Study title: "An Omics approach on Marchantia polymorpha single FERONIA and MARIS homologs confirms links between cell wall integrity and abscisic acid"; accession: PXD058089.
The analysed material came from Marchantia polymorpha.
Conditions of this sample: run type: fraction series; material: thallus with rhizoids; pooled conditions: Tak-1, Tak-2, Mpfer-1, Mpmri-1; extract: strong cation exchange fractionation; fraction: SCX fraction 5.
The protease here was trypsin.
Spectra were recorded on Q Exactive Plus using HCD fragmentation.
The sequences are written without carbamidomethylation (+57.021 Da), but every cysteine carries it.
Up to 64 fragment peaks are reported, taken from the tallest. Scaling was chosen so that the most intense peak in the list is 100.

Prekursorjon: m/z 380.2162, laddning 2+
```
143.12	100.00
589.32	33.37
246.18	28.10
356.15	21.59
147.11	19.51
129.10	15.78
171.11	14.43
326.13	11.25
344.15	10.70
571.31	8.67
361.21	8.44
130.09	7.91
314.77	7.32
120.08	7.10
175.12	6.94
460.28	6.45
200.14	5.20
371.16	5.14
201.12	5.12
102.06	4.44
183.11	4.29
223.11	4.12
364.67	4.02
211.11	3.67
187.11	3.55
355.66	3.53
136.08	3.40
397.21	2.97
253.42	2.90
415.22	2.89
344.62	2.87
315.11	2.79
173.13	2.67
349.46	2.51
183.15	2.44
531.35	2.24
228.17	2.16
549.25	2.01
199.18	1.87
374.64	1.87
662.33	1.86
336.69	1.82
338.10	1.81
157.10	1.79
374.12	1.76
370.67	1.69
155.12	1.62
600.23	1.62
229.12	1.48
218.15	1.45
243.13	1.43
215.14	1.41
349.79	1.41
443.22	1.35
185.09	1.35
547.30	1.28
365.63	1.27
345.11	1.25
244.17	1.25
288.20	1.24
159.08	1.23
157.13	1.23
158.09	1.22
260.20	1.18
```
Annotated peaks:
E immonium 102.06
y1-H2O 129.10
y1-NH3 130.09
a2 143.12
y1 147.11
b2 171.11
internal EV-CO 201.12
internal EV-H2O 211.11
internal IE-CO 215.14
y2-H2O 228.17
internal EV 229.12
internal IE 243.13
y2 246.18
internal EVD-H2O 326.13
internal EVD 344.15
y3 361.21
internal EVDV 443.22
y4 460.28
y5-H2O 571.31
y5 589.32
Candidates, best first:
#1 GIEVDVK, probability 98%
PTMs: none
Theoretical neutral mass: 758.4174 Da
Share of listed intensity explained: 68%
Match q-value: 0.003
Order taken from the database: G1-I2